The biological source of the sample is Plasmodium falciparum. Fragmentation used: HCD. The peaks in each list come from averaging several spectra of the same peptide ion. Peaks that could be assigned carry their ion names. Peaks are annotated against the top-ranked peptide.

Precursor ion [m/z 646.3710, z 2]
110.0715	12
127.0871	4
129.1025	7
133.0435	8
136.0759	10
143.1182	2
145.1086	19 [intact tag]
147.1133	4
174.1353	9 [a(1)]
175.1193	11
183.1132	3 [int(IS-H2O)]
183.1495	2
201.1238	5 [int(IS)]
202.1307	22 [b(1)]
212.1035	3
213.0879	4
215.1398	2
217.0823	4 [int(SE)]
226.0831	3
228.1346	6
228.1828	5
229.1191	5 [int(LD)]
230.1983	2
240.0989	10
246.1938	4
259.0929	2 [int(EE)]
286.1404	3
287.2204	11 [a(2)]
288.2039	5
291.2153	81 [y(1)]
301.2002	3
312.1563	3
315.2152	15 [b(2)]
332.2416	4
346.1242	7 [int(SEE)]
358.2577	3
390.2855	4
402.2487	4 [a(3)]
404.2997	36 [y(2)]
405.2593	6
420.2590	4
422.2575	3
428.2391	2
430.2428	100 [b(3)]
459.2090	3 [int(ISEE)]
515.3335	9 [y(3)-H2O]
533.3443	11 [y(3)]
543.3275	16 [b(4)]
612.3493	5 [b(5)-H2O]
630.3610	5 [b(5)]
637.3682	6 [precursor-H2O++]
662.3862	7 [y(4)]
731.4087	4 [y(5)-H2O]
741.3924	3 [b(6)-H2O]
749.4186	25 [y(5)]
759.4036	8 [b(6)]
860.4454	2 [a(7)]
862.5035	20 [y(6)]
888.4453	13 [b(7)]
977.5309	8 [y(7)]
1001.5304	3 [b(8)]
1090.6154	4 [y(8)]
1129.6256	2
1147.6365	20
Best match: (itraq4)-GLDISEEIK(itraq4) (almost certain)
Modifications: an iTRAQ 4-plex tag on the N-terminus and an iTRAQ 4-plex tag on K9
Calculated monoisotopic mass: 1290.7275 Da